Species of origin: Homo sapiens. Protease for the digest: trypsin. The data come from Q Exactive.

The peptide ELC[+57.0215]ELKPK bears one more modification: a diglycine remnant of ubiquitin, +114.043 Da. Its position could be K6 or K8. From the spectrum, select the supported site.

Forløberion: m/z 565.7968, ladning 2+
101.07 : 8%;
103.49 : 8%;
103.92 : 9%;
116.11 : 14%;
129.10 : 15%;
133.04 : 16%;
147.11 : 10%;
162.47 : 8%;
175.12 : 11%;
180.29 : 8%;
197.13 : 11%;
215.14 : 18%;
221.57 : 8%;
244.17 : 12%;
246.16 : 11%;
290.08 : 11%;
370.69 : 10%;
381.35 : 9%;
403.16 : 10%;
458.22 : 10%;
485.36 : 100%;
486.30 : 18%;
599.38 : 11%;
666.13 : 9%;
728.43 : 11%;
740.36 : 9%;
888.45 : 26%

Ion evidence (y1 at 147.11 and y2 at 244.17) fits K6, not K8. The site of modification is K6; the peptide is ELC[+57.0215]ELK[+114.0429]PK.

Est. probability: 99%
Assigned peaks:
147.11 → y1 +K
244.17 → y2 +P
486.30 → y3 +K[+114.0429]
599.38 → y4 +L
728.43 → y5 +E
888.45 → y6 +C[+57.0215]
403.16 → b3 +ELC[+57.0215]
129.10 → y1-H2O
215.14 → a2
133.04 → Imm-C(cam)